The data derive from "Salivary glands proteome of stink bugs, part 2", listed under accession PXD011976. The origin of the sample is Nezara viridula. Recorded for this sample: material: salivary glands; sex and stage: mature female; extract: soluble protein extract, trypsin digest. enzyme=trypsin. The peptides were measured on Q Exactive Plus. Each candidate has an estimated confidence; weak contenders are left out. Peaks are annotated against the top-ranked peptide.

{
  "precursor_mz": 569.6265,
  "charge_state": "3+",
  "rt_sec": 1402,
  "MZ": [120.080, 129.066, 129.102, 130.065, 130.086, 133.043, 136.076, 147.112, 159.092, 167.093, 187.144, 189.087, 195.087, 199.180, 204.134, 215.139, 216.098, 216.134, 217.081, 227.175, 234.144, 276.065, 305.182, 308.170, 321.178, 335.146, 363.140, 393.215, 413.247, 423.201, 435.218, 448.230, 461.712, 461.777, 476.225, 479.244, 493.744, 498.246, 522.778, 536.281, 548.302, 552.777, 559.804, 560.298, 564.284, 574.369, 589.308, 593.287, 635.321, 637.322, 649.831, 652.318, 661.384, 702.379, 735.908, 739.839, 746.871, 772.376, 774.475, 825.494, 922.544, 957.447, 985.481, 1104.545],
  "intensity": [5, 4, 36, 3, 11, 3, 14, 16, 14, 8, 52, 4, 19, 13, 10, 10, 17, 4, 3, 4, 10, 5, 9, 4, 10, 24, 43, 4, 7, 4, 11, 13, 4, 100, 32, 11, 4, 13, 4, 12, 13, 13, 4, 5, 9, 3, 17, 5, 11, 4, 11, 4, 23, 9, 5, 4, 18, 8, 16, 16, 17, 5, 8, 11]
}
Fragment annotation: 147.112 -> y1, 204.134 -> y2, 305.182 -> y3, 564.284 -> y5, 635.321 -> y6, 772.376 -> y7, 957.447 -> y9, 593.287 -> y11^2, 649.831 -> y12^2, 479.244 -> y13^3, 746.871 -> y14^2, 498.246 -> y14^3, 215.139 -> b2, 637.322 -> b6, 652.318 -> b12^2, 129.102 -> y1-H2O, 130.086 -> y1-NH3, 187.144 -> a2, 308.170 -> int(IGH), 423.201 -> int(GHLD), 133.043 -> Imm-C(cam)
Peptide call: TIGHLDINAHAC(+57.02)VTGK (high)
Modified residues: carbamidomethylation on C12
Calculated mass: 1705.8570 Da
Error: +0.4 ppm
Matched intensity: 31%
Backbone bonds with an ion: 13 of 15
Precursor neutral mass: 1705.858 Da
Residues whose order the peaks leave open: T1-I2, N8-A9